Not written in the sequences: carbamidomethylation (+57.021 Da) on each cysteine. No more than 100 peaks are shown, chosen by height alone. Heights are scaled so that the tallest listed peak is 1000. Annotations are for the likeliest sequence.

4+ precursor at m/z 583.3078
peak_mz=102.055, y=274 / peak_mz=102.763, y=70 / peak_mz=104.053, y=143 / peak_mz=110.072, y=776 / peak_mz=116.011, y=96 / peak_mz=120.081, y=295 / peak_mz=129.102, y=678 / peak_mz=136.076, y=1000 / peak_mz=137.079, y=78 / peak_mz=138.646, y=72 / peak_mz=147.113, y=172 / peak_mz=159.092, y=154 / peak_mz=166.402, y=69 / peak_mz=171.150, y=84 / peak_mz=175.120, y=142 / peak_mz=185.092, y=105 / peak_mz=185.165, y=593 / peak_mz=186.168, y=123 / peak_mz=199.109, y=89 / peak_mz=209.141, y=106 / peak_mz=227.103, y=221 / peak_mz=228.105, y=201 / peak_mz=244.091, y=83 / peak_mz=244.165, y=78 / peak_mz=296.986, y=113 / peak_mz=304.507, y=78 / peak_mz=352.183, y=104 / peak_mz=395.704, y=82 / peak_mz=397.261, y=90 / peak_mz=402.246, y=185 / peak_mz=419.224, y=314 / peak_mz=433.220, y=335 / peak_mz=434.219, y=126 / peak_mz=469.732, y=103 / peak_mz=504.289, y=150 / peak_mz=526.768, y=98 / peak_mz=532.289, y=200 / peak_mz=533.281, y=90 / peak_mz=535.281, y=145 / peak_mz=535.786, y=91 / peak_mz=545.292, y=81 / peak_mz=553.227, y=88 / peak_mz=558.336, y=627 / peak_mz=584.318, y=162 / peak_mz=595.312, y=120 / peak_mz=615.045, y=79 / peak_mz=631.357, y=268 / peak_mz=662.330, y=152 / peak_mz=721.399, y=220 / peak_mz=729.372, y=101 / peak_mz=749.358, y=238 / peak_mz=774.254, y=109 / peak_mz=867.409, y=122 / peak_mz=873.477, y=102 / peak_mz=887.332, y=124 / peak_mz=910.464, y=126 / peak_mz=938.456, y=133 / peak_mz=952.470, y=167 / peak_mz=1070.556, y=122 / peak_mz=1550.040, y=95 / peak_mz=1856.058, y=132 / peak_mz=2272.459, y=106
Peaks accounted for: 102.055 E immonium | 104.053 M immonium | 110.072 H immonium | 136.076 Y immonium | 137.079 Y immonium 13C | 175.120 y1 | 402.246 y4 | 433.220 b4 | 526.768 y10-NH3^2+ | 532.289 b5 | 535.281 y10^2+ | 535.786 y10^2+ 13C | 558.336 y6 | 631.357 b6 | 721.399 y7 | 729.372 y13^2+ | 873.477 b8
Call: [Gln->pyro-Glu]-QAIHVVIEEMKPNHYGVAGVR - high, 90%
Molecular formula: C104H164N30O29S
Share of listed intensity explained: 42%
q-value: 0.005
Neutral mass: 2329.202 Da

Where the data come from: Protease used: trypsin. The spectra were recorded on Q Exactive HF.